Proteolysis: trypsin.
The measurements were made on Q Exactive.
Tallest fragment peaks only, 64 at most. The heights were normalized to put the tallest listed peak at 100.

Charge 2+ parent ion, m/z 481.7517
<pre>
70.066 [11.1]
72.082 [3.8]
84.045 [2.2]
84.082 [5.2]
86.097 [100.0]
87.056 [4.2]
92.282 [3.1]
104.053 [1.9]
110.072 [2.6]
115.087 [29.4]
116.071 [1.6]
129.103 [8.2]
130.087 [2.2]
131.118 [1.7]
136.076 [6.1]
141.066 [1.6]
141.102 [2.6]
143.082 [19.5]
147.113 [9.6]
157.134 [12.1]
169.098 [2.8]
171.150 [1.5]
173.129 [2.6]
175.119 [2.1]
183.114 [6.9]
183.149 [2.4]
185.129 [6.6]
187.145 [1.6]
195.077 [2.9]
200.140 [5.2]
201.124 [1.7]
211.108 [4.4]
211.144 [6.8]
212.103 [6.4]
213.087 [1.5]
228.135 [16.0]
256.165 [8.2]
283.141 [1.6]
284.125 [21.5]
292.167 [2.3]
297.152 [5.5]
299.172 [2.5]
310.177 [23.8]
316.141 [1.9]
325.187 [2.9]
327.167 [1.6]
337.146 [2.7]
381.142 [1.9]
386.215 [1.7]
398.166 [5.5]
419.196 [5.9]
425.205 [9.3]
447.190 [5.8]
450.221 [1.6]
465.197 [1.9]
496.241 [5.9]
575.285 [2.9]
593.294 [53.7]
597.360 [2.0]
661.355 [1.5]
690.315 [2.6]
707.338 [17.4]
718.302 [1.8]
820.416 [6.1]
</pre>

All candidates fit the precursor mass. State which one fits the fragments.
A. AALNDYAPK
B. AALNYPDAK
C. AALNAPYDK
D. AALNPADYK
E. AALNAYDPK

D (AALNPADYK). Matched b and y ions per candidate: 7 for A, 7 for B, 8 for C, 10 for D and 7 for E.

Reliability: 99%
Peak assignments:
ion	m/z
Imm-P	70.066
Imm-K-NH3	84.082
Imm-L/I	86.097
Imm-N	87.056
a2+	115.087
y1-H2O+	129.103
y1-NH3+	130.087
Imm-Y	136.076
int(PA-CO)	141.102
b2+	143.082
y1+	147.113
int(AL-CO)	157.134
int(PA)	169.098
int(AL)	185.129
int(LN-CO)	200.140
int(NP)	212.103
int(LN)	228.135
b3+	256.165
int(NPA)	283.141
int(PAD)	284.125
y2-H2O+	292.167
y5++	297.152
int(ALN)	299.172
y2+	310.177
int(LNP)	325.187
int(NPAD)	398.166
y3+	425.205
int(PADY)	447.190
y4+	496.241
y5-H2O+	575.285
y5+	593.294
y6-NH3+	690.315
y6+	707.338
y7+	820.416